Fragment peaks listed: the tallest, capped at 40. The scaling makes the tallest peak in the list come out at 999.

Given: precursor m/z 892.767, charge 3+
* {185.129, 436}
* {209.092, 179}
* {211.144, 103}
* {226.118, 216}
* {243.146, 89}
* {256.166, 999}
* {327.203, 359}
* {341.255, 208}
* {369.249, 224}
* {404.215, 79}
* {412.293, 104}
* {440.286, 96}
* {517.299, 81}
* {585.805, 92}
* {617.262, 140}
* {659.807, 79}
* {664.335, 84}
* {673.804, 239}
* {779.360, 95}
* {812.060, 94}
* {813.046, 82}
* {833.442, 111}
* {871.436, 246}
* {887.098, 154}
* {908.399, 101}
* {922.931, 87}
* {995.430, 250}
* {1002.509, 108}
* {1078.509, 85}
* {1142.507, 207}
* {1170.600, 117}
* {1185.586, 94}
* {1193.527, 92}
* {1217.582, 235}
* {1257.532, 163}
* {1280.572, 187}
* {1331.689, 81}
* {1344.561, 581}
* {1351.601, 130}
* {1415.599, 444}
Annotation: -
Rank 1: unknown

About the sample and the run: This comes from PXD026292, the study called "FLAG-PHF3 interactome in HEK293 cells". The sample material stems from Homo sapiens. Experimental condition: strain: HEK293T; material: cells (anti-FLAG immunoprecipitate); time: 48 h after transfection. For digestion, trypsin was used. The instrument was Q Exactive, and the fragmentation method was HCD.